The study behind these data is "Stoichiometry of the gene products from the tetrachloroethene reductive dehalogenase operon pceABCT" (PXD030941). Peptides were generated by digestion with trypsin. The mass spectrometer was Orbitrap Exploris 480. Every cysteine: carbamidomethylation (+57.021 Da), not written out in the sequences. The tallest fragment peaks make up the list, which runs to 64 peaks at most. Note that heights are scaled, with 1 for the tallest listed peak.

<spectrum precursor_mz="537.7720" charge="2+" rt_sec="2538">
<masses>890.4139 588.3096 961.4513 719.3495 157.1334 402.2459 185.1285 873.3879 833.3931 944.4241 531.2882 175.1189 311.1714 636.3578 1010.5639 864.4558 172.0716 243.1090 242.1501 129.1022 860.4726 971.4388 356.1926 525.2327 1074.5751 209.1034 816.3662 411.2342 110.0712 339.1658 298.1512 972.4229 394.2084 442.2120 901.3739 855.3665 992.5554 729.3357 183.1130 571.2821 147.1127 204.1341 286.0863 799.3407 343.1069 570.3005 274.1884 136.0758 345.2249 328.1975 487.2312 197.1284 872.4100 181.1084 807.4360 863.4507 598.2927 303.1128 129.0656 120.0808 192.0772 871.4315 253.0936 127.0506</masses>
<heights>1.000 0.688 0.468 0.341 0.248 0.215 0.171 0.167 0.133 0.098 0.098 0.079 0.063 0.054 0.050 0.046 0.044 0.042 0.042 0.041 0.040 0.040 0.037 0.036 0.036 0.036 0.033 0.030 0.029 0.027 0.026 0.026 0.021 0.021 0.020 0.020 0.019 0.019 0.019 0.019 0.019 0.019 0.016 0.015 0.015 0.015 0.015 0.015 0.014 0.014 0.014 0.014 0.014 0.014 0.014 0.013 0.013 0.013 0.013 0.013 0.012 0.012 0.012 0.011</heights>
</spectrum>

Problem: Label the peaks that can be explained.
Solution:
890.4139	y9
588.3096	y6
961.4513	y10
719.3495	y7
157.1334	a2
402.2459	y4
185.1285	b2
873.3879	y9-NH3
833.3931	y8
944.4241	y10-NH3
531.2882	y5
175.1189	y1
172.0716	internal-GN
243.1090	internal-AGN
242.1501	b3
356.1926	b4
816.3662	y8-NH3
339.1658	b4-NH3
571.2821	y6-NH3
570.3005	y6-H2O
274.1884	y2
345.2249	y3
328.1975	y3-NH3
487.2312	b5
872.4100	y9-H2O
303.1128	internal-GNM
129.0656	internal-AG

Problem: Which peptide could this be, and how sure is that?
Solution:
  LAGNMGEGAVR - 0.99

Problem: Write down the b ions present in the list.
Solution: b2, b3, b4 and b5.

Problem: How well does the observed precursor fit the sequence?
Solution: The calculated m/z comes out at 537.7717, for an error of +0.6 ppm.

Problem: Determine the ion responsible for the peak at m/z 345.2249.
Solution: The peak at m/z 345.2249 is y3: the last 3 residues (AVR), charge 1+.

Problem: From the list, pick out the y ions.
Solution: y1, y2, y3, y4, y5, y6, y7, y8, y9 and y10.